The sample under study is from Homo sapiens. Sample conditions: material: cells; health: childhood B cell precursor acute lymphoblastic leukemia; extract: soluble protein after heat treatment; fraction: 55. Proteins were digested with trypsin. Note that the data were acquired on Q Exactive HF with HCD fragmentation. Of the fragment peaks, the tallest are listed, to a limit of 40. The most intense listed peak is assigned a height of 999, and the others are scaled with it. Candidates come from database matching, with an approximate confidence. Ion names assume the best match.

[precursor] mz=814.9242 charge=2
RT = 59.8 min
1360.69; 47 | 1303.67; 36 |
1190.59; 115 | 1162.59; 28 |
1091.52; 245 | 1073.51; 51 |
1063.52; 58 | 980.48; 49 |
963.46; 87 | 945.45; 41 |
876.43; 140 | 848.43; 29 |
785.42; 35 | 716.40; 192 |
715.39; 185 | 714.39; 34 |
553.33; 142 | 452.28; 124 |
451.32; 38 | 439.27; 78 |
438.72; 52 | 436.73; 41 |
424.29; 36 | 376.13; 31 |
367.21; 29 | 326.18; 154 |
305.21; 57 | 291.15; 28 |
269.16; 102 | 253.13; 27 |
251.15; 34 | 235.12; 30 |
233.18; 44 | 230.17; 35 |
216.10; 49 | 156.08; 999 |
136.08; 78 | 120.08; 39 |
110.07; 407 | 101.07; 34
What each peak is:
  156.08 y1 +H
  269.16 y2 +L
  326.18 y3 +G
  439.27 y4 +L
  452.28 b1 +[TMTpro]-F
  553.33 b2 +T
  716.40 b3 +Y
  876.43 b4 +C[Carbamidomethyl]
  963.46 b5 +S
  1091.52 b6 +Q
  1190.59 b7 +V
  1303.67 b8 +L
  1360.69 b9 +G
  251.15 y2-H2O
  945.45 b5-H2O
  1073.51 b6-H2O
  424.29 a1
  848.43 a4
  1063.52 a6
  1162.59 a7
  216.10 SQ internal
  376.13 C[Carbamidomethyl]SQ internal
  101.07 imm(Q)
  110.07 imm(H)
  120.08 imm(F)
  136.08 imm(Y)
  305.21 intact tag
Best hit: [TMTpro]-FTYC[Carbamidomethyl]SQVLGLH
Match probability: 0.99
Calculated monoisotopic mass: 1627.8353 Da
Error: -0.9 ppm
Share of listed intensity explained: 85%
Backbone bonds with an ion: 10 of 10
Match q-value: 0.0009
Source protein: E3 ubiquitin/ISG15 ligase TRIM25 (TRIM25, Q14258)
Location: 495-505
Protein's organism: Homo sapiens
Peptide ends: one end was not made by the enzyme
Order not shown by the fragments: none